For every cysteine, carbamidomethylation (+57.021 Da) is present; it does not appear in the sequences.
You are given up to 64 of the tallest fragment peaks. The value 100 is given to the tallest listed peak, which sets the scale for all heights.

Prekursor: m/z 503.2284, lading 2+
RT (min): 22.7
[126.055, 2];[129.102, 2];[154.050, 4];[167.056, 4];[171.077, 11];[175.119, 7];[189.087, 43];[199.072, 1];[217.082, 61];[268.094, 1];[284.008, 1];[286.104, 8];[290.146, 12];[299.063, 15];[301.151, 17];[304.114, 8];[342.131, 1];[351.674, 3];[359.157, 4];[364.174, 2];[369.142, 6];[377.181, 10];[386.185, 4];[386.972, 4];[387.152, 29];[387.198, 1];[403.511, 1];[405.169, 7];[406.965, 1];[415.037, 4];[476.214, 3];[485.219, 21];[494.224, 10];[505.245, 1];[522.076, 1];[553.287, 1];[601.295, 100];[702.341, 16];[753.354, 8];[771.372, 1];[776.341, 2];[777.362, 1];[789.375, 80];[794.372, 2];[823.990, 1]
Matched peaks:
175.119 y1
189.087 a2
199.072 b2-H2O
217.082 b2
286.104 b3-H2O
290.146 y2
301.151 y5^2
304.114 b3
351.674 y6^2
386.185 y7-H2O^2
387.152 b4-H2O
494.224 precursor-H2O^2
601.295 y5
702.341 y6
771.372 y7-H2O
789.375 y7
Suggested sequence: SESTPVDDR (confidence 0.99)
Mods: none
Bonds covered: 5 of 8
Protein: Probable ATP-dependent RNA helicase DDX20 (DDX20, Q9UHI6)
Location: 685-693
Species: Homo sapiens

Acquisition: Biological source: Homo sapiens. Fragmentation was done with HCD.